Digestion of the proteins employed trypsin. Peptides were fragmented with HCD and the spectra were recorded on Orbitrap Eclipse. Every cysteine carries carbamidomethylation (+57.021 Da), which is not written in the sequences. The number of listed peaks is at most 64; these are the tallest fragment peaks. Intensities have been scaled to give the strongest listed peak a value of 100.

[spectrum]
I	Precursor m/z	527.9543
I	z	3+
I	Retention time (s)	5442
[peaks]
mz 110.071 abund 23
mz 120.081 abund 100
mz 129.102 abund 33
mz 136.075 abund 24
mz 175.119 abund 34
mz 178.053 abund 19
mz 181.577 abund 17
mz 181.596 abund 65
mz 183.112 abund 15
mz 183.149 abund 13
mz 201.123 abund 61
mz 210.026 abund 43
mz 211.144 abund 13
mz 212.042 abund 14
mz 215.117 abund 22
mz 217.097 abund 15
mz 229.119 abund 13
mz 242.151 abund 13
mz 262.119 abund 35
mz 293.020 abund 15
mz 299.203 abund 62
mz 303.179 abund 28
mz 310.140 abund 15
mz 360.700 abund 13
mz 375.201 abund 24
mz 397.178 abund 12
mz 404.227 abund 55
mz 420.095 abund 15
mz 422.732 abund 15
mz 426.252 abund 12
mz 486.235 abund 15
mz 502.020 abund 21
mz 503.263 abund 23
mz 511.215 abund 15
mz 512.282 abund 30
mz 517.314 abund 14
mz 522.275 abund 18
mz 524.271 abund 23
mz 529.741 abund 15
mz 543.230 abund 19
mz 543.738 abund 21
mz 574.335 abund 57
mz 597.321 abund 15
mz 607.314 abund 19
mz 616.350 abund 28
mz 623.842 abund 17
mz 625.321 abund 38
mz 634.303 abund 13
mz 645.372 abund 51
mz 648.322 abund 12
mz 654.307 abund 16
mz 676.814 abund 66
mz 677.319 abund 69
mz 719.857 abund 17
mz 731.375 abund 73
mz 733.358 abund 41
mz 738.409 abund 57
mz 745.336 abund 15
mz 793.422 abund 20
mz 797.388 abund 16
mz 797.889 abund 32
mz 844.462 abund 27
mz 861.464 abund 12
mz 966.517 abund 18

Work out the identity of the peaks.
m/z 129.102: y1-H2O
m/z 183.149: a2
m/z 211.144: b2
m/z 310.140: internal-PPD
m/z 375.201: y3
m/z 422.732: y7²⁺
m/z 486.235: y4-NH3
m/z 503.263: y4
m/z 522.275: prec-NH3³⁺
m/z 524.271: b5
m/z 607.314: b6-H2O
m/z 616.350: y5
m/z 625.321: b6
m/z 731.375: y6
m/z 738.409: b7
m/z 844.462: y7
m/z 966.517: b9

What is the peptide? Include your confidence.
LPPDTTLLDLQNNK [99%]

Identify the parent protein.
Decorin (DCN, P07585), residues 79 to 92.

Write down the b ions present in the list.
b2, b5, b6, b7 and b9.

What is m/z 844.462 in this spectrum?
The peak at m/z 844.462 belongs to y7, i.e. the last 7 residues (LDLQNNK), charge 1+.

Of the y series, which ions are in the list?
y3, y4, y5, y6 and y7.